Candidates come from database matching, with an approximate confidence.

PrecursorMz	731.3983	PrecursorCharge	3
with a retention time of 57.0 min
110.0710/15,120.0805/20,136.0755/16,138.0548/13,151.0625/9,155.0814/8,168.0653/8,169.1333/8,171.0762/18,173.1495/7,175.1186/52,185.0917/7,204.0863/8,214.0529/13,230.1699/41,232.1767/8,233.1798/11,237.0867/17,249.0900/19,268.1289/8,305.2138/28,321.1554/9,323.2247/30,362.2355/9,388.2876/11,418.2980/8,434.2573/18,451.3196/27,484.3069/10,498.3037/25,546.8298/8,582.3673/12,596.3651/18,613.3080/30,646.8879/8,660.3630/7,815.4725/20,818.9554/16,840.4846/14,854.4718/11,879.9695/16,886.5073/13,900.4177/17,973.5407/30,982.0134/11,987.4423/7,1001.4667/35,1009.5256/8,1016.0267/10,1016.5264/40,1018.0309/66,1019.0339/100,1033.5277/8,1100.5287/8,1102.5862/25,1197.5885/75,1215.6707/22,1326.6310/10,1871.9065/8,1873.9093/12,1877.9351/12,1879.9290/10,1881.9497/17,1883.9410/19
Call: [+304.2071]-EK[+304.2071]Q[+0.9840]PVTGTEGAFYR (firm)
Molecular formula: C86[13C]14H156N20[15N]4O30 | Calculated mass: 2191.1770 Da | Error: -1.8 ppm | Intensity explained: 35% | Bond coverage: 10 of 13 | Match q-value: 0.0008 | Species: Homo sapiens | Order not shown by the fragments: G7-E9, F12-Y13
Ions assigned: 175.1186 = y1, 613.3080 = y5, 900.4177 = y8, 1001.4667 = y9, 1100.5287 = y10, 1197.5885 = y11, 1326.6310 = y12, 879.9695 = y13(2+), 434.2573 = b1, 498.3037 = b3(2+), 546.8298 = b4(2+), 596.3651 = b5(2+), 646.8879 = b6(2+), 818.9554 = b10(2+), 854.4718 = b11(2+), 321.1554 = y2-NH3, 120.0805 = immonium F, 136.0755 = immonium Y, 305.2138 = tag ion

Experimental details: The specimen is from Homo sapiens. The protease used was trypsin. The instrument was Orbitrap Exploris 480, and the fragmentation method was HCD.